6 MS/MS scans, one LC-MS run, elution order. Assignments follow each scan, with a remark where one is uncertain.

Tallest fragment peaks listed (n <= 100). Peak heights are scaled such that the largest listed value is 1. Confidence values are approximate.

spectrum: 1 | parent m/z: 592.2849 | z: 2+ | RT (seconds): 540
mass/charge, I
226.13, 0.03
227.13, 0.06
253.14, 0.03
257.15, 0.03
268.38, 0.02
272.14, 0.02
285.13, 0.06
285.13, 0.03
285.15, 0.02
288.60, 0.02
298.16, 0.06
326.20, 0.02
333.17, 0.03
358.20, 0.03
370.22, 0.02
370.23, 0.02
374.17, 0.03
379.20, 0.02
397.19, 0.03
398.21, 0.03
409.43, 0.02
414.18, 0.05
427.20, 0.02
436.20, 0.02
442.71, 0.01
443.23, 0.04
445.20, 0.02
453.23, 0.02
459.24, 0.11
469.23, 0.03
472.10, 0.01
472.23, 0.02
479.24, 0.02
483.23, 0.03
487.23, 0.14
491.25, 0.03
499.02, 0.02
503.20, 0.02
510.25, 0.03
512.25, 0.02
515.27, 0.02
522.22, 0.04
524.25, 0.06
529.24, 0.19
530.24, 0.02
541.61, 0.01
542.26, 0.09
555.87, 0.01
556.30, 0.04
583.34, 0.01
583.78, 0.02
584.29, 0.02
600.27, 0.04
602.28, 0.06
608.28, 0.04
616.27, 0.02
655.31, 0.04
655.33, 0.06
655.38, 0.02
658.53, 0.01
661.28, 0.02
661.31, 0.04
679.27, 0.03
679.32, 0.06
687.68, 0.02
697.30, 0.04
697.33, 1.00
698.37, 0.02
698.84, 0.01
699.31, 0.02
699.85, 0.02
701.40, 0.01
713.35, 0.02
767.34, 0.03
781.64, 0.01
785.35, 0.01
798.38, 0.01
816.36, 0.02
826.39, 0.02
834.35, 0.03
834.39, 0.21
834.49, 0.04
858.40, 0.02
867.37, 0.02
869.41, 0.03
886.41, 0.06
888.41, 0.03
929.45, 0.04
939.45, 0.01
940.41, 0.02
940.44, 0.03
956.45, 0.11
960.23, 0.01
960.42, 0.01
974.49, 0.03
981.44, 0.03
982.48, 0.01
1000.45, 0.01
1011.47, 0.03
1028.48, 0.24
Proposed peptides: {"TTFHPAGSSAAH": "99%"}
Marked peaks: int(FH) (285.13) | int(FHPA) (453.23) | b4-H2O (469.23) | int(TFHP) (483.23) | b4 (487.23) | y6 (529.24) | precursor-NH3^2 (583.78) | b5 (584.29) | y7 (600.27) | b6 (655.31) | y8-H2O (679.32) | y8 (697.33) | y9-H2O (816.36) | y9 (834.39) | b9 (886.41) | y10 (981.44) | b11 (1028.48)

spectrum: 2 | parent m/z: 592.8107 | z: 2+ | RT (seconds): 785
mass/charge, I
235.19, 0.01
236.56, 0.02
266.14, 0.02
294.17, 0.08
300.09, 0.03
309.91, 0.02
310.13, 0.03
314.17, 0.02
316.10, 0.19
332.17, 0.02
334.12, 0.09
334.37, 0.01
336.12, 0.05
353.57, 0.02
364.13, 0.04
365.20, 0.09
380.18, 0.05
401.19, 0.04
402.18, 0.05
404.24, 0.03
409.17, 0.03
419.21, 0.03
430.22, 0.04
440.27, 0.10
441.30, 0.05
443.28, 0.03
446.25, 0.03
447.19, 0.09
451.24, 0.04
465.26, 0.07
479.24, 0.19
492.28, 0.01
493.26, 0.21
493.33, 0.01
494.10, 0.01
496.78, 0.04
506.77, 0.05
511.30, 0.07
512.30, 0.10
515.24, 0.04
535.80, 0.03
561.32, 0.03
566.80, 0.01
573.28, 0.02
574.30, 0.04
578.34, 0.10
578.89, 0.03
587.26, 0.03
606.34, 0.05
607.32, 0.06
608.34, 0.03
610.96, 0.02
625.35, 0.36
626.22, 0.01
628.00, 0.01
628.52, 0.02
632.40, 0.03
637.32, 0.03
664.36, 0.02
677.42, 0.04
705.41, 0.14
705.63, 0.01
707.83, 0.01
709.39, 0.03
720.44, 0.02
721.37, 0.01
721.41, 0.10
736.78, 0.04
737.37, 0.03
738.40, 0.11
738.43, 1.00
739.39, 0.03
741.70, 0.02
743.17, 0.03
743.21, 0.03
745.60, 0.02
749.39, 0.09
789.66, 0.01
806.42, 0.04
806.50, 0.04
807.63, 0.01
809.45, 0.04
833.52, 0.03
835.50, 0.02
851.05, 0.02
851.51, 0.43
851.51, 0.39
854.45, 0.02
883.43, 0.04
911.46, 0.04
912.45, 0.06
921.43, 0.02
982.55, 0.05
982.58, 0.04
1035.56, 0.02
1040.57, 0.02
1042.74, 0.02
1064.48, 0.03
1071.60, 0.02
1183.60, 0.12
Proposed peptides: {"DSMLLNAH[Carbamidomethyl]VK": "75%"}
Marked peaks: b3-H2O (316.10) | y3 (440.27) | b4 (447.19) | int(NAH[Carbamidomethyl]V) (479.24) | int(LNAH[Carbamidomethyl]) (493.26) | y4 (511.30) | y5 (625.35) | y6-NH3 (721.41) | y6 (738.43) | y7 (851.51) | b8-H2O (921.43) | y8 (982.55)

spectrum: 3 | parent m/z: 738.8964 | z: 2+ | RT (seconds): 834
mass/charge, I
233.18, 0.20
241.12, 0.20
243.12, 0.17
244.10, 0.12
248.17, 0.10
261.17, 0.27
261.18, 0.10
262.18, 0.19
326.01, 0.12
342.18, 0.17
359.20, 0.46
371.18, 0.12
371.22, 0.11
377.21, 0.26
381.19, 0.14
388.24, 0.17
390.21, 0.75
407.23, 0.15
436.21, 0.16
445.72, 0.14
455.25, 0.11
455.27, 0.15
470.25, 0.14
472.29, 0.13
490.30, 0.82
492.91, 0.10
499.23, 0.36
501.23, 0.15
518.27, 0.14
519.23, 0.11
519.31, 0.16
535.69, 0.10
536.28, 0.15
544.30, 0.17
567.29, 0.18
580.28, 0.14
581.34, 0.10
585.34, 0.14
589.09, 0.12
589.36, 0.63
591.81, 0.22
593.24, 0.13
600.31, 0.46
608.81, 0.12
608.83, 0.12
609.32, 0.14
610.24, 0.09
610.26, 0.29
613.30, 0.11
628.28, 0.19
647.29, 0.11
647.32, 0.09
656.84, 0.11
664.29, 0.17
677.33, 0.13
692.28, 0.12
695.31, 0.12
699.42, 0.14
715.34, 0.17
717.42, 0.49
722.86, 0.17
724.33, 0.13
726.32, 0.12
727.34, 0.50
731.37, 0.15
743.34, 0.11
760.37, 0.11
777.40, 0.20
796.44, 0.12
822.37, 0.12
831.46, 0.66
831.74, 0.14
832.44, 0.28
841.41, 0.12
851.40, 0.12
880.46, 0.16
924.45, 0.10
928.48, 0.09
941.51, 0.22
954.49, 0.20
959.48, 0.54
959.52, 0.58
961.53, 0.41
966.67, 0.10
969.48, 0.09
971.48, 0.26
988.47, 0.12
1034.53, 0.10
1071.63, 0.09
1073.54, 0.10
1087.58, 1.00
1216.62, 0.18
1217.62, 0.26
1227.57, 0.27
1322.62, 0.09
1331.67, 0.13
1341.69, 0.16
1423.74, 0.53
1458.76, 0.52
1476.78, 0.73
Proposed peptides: {"FLEQQNQVLQ[Deamidated]TK": "60%", "FLEQQNQVLETK": "40%"}
Marked peaks under the best match: int(NQV) (342.18) | y3-H2O (359.20) | y3 (377.21) | b3 (390.21) | y7-H2O^2 (407.23) | y4-H2O (472.29) | y4 (490.30) | int(QQNQ) (499.23) | b4 (518.27) | y9^2 (544.30) | y5 (589.36) | y10-NH3^2 (600.31) | y10^2 (608.81) | y11-NH3^2 (656.84) | y6-H2O (699.42) | y6 (717.42) | b6-NH3 (743.34) | b6 (760.37) | y7 (831.46) | y8-H2O (941.51) | y8 (959.52) | b8-H2O (969.48) | y9 (1087.58) | y10 (1216.62) | y10 isotope (1217.62) | precursor (1476.78)

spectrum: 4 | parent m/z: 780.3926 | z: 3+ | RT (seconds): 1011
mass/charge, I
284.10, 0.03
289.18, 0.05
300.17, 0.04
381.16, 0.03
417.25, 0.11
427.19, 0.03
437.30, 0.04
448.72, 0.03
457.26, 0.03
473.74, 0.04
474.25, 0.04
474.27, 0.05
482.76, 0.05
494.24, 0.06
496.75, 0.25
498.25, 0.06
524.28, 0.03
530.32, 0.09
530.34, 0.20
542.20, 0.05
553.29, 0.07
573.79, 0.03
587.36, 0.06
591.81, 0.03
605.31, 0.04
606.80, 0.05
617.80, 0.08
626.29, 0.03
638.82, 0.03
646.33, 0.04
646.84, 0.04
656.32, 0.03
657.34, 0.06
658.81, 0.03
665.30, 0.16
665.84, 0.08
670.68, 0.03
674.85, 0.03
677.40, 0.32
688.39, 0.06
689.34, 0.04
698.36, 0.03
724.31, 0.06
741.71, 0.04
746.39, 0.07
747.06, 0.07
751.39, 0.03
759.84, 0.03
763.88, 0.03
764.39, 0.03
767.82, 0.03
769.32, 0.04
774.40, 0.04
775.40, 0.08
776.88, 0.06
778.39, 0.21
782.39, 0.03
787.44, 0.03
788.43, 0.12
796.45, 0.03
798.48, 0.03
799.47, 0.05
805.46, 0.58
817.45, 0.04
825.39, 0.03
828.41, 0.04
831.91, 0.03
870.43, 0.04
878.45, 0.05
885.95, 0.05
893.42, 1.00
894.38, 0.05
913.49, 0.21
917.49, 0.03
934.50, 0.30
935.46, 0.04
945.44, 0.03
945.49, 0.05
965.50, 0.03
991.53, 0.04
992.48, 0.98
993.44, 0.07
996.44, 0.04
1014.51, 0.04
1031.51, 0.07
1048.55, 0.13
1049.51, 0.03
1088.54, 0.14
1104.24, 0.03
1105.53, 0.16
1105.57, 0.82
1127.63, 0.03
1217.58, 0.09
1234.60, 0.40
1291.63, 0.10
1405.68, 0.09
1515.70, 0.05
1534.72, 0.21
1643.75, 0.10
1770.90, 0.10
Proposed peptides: no reliable match

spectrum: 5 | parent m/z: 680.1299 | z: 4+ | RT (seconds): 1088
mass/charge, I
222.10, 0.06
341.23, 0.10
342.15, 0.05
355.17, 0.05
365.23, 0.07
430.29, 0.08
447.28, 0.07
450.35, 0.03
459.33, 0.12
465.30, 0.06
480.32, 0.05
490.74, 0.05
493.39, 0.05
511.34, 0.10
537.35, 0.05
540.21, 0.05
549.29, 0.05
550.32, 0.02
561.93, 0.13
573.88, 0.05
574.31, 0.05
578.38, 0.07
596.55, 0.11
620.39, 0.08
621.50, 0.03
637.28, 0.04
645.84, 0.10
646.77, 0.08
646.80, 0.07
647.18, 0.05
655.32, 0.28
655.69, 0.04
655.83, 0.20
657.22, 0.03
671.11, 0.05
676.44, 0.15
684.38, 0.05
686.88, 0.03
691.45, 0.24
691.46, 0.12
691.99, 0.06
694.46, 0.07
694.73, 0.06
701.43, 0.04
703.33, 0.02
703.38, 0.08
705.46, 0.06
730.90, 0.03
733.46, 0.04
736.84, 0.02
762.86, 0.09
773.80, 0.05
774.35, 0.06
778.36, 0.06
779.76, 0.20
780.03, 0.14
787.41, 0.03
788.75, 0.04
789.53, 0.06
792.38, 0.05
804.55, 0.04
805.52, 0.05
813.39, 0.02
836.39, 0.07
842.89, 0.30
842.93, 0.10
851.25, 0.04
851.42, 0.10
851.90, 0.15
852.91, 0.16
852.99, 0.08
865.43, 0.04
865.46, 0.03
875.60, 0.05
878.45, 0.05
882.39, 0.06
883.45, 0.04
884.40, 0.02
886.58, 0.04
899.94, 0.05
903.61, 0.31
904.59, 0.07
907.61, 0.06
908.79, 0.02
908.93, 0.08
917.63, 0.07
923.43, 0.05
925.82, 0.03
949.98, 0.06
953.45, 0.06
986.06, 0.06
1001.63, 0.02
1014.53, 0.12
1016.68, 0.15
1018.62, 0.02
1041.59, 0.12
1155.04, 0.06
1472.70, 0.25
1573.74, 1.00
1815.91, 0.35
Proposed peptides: {"VKPGPLVLVLQTYPDQSYQRPYR": "90%"}
Marked peaks: y8^2 (549.29) | y4-NH3 (574.31) | y10-NH3^2 (646.80) | y10^2 (655.32) | b7 (691.45) | y11^2 (736.84) | y12-H2O^2 (778.36) | b8 (804.55) | y13-NH3^2 (842.89) | y13^2 (851.42) | y6-NH3 (865.43) | b9-NH3 (886.58) | b9 (903.61) | b10 (1016.68) | y11 (1472.70) | y12 (1573.74)

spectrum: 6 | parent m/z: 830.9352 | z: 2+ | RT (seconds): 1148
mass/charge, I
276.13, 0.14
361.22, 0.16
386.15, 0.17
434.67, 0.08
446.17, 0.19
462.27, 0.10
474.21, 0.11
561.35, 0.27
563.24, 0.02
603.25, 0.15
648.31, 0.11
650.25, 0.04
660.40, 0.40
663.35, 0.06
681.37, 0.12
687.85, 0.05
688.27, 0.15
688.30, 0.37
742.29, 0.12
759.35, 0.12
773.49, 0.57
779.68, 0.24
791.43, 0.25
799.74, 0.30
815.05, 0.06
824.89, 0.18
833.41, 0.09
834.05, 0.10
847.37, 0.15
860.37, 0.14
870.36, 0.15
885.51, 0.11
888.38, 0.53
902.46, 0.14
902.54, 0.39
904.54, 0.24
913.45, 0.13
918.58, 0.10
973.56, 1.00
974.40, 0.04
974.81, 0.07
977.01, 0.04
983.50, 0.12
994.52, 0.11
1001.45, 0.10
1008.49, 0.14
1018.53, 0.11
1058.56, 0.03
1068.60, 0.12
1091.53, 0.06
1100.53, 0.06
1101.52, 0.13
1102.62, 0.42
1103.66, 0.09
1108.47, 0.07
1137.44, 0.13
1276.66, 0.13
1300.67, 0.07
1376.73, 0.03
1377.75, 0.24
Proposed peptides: {"[Carbamidomethyl]-VEC[Carbamidomethyl]LEAELVVTVSR": "55%", "VE[Carbamidomethyl]C[Carbamidomethyl]LEAELVVTVSR": "20%"}
Marked peaks under the best match: y3 (361.22) | b3 (446.17) | y4 (462.27) | y5 (561.35) | y6 (660.40) | b5 (688.30) | y7 (773.49) | b7-H2O (870.36) | y8-NH3 (885.51) | b7 (888.38) | y8 (902.54) | y9 (973.56) | b8 (1001.45) | b9 (1100.53) | y10 (1102.62)

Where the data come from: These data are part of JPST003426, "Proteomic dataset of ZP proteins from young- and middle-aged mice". The sample originates from Mus musculus. Protease used: trypsin.